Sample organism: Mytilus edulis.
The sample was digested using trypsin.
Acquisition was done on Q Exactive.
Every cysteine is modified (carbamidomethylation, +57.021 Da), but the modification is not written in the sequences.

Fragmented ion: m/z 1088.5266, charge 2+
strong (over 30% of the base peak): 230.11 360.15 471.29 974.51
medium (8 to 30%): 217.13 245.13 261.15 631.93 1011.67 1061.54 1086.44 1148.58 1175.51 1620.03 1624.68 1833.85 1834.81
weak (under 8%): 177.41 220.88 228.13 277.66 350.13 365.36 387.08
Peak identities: int PF-CO (217.13); int IGG (228.13); b2 (230.11); int PF (245.13); y3 (261.15); int PFD (360.15); y5 (471.29); y9 (974.51); y10 (1061.54); y11 (1148.58); y16 (1833.85)
Best candidate: TQLPFDYYSSPFCVPIGGK (highly likely, 90%)
Modifications: only the fixed ones; Elemental formula: C102H146N22O29S; Calculated monoisotopic mass: 2175.0347 Da; Mass error: +1.8 ppm; Explained intensity: 74%; Cleavages seen: 7 of 18; From protein: Transmembrane 9 superfamily member (MEDL_4749, A0A8S3Q065); Taxon: Mytilus edulis